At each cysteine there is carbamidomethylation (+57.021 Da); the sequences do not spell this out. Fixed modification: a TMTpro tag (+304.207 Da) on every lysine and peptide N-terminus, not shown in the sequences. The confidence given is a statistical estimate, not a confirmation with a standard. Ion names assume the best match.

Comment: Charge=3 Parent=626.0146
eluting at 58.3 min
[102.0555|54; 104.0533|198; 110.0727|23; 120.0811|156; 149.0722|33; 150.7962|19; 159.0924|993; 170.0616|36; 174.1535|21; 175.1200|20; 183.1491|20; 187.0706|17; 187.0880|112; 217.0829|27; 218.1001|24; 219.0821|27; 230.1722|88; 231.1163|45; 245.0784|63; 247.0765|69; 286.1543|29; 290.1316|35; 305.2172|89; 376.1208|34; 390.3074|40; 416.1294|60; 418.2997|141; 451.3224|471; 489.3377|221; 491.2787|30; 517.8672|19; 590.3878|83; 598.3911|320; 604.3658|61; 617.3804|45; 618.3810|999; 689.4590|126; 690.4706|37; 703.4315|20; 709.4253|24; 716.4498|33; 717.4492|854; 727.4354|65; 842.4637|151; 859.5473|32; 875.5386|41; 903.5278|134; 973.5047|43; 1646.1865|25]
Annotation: 102.0555 -> Imm-E | 104.0533 -> Imm-M | 120.0811 -> Imm-F | 159.0924 -> Imm-W | 217.0829 -> internal DE-CO | 219.0821 -> internal MD-CO | 245.0784 -> internal DE | 247.0765 -> internal MD | 286.1543 -> internal VW | 305.2172 -> whole tag | 376.1208 -> internal MDE | 390.3074 -> a1 | 418.2997 -> b1 | 451.3224 -> y1 | 489.3377 -> b2 | 590.3878 -> a3 | 598.3911 -> y2 | 618.3810 -> b3 | 689.4590 -> a4 | 709.4253 -> y3-H2O | 717.4492 -> b4 | 727.4354 -> y3 | 842.4637 -> y4 | 875.5386 -> a5 | 903.5278 -> b5 | 973.5047 -> y5
Match: LAEVWMDEFK
Confidence: confident
Modifications: only the fixed ones | Formula: C75[13C]14H136N14[15N]4O23S | Calculated mass: 1875.0098 Da | Precursor mass error: +6.5 ppm | Matched intensity: 86% | Bonds covered: 9 of 9 | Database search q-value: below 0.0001

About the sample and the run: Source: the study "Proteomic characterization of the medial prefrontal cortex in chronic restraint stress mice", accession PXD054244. Sample organism: Mus musculus. The sample: material: medial prefrontal cortex. Digestion enzyme: trypsin. Instrument of acquisition: Orbitrap Fusion Lumos.